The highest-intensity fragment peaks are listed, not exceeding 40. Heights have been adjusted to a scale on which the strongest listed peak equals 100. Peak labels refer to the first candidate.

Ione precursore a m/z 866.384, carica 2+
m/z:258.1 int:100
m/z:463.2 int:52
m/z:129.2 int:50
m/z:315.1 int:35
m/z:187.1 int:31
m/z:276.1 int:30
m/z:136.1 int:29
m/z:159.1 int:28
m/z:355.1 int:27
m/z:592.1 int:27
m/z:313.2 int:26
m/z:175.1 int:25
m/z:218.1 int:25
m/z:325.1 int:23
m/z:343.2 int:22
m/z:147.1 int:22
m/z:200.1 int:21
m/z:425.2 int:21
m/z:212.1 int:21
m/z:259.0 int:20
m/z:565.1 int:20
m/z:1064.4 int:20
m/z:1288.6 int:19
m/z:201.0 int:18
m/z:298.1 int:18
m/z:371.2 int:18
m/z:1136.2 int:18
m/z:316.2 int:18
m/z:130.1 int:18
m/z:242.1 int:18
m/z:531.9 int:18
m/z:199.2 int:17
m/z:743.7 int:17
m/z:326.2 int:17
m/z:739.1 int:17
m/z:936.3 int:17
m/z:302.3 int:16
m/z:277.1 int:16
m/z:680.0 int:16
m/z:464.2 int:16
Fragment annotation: {"147.1": "y1 +K", "218.1": "y2 +A", "463.2": "y5 +SSA", "592.1": "y6 +E", "739.1": "y7 +F", "187.1": "b2 +AD", "258.1": "b3 +A", "371.2": "b4 +L", "129.2": "y1-H2O", "200.1": "y2-H2O", "936.3": "y9-H3PO4", "1064.4": "y11-H3PO4", "159.1": "a2", "343.2": "a4", "464.2": "y5 13C"}
Plausible peptides:
1. ADALQAGAS(+79.97)QFESSAAK - very high, 98%
Chemical formula: C69H111N20O30P
Bond coverage: 8 of 16
Source protein: Vesicle-associated membrane protein 1 (Vamp1, Q62442)
Residues: 69-85
Observed mass: 1730.753 Da
Stretches of unproven order: A1-D2, Q5-Q10, S13-A15

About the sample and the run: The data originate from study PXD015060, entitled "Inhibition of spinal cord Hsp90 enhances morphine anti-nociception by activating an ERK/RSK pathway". Taxon: Mus musculus. The sample: material: spinal cord lysate; extract: SDS-PAGE gel slice, in-gel trypsin digest. Spectrometer: Orbitrap Fusion Lumos. Fragment masses are of low resolution, good to about 0.5 m/z.